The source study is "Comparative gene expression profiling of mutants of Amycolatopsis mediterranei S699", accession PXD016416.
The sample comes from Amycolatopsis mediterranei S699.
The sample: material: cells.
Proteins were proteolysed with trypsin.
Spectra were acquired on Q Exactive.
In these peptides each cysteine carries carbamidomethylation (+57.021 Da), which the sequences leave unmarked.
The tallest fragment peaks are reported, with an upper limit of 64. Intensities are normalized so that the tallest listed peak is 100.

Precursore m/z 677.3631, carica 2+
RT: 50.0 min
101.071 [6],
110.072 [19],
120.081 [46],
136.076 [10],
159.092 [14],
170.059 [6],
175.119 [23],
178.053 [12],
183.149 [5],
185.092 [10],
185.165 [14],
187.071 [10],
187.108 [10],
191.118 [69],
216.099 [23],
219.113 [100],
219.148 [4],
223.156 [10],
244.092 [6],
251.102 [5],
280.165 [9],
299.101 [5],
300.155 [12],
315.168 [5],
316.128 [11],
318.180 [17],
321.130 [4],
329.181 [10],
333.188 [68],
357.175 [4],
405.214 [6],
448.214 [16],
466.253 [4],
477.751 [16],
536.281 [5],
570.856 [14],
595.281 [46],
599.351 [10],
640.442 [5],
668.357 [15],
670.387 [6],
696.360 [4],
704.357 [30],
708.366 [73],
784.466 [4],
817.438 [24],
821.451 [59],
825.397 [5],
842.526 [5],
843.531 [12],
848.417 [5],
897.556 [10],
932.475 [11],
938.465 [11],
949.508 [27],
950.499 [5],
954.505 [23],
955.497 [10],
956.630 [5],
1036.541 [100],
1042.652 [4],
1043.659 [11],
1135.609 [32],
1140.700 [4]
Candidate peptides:
1. AFVSQILFDGTR: 99%
Elemental formula: C62H96N16O18; Calculated monoisotopic mass: 1352.7089 Da; Protein match: Choline dehydrogenase (RAM_38845, A0A9R0P4W6); Location: 223-234; Species: Amycolatopsis mediterranei; Observed mass: 1352.712 Da; Order taken from the database: A1-F2, G10-T11
Peak annotations:
ion	m/z
b2	219.113
y9	1036.541
y6	708.366
a2	191.118
y3	333.188
y7	821.451
immonium F	120.081
y5	595.281
y10	1135.609
y8	949.508
y1	175.119
internal SQ	216.099
b3	318.180
y4	448.214
prec-H2O^2+	668.357
y8-NH3	932.475
internal SQI	329.181
internal VS	187.108
immonium Q	101.071
b4	405.214
internal VSQ	315.168
y8-H2O^2+	466.253
Likely also present: AGDLVLLAGPLGAGK/2 at m/z 676.40, with b3 244.092, b4 357.175, y7 599.351, y8 670.387